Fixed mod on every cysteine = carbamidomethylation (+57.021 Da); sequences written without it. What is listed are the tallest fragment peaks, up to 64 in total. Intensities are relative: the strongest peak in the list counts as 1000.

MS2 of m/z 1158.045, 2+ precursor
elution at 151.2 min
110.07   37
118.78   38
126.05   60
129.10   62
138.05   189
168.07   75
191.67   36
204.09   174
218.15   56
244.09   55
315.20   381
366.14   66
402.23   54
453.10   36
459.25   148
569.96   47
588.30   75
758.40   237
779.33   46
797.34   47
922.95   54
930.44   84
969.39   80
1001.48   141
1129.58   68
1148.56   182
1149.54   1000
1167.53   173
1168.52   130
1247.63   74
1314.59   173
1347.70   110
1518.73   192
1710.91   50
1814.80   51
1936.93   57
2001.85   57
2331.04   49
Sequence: ENIDTSHGDVVFAGDGIEGSPAK
Certainty: firm
Other candidates: none found
Theoretical neutral mass: 2314.0713 Da; Matched intensity: 49%; Backbone bonds with an ion: 13 of 22; Organism: Homo sapiens; Neutral mass: 2314.075 Da; Stretches of unproven order: E1-N2, I3-H7, G8-D9, G14-D15, G16-I17, A22-K23
Identified fragments:
218.15,y2
315.20,y3
402.23,y4
459.25,y5
588.30,y6
758.40,y8
930.44,y10
1001.48,y11
1148.56,y12
1247.63,y13
1518.73,y16
244.09,b2
797.34,b7
969.39,b9
1167.53,b11
1314.59,b12
129.10,y1-H2O
779.33,b7-H2O
110.07,imm H

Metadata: The sample comes from Homo sapiens. Sample details: fraction: 07. Peptides were produced with trypsin as the protease. Frag. method: HCD.